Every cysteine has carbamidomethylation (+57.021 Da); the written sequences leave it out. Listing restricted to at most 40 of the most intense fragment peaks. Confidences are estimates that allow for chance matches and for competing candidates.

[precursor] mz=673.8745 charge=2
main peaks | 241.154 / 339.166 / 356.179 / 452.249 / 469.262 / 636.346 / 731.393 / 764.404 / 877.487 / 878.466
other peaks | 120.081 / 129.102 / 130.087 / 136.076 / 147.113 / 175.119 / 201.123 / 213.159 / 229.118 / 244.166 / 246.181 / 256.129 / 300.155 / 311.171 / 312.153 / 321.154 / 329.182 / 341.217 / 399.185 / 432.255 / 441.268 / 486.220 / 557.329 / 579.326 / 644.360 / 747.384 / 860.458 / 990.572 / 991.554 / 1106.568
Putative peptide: [+27.9949]-INTLLQGFSGIR [good, 90%]
Modified residues: formylation on the N-terminus; Molecular formula: C60H99N17O18; Precursor error: -0.7 ppm; Cleavages seen: 8 of 11; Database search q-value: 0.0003; Protein: Phenylalanine ammonia-lyase 1 (PAL1, P35510); Residues: 173-184; Neutral mass: 1345.734 Da; Stretches of unproven order: I1-N2, S9-I11
Fragment annotation:
339.166 → b3-H2O
877.487 → y8
764.404 → y7
636.346 → y6
452.249 → b4-H2O
120.081 → Imm-F
256.129 → b2
329.182 → a3
990.572 → y9
432.255 → y4
175.119 → y1
747.384 → y7-NH3
860.458 → y8-NH3
579.326 → y5

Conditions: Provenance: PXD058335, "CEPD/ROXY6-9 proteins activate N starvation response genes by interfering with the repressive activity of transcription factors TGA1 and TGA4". Organism: Arabidopsis thaliana. Sample conditions: strain: Col-0; material: root; treatment: biotin 150 µM, 1 h; extract: streptavidin pull-down of biotinylated proteins. enzyme=trypsin. Measured on Q Exactive HF. Multiply charged fragments may be listed at their singly charged m/z, since the data were charge-deconvoluted.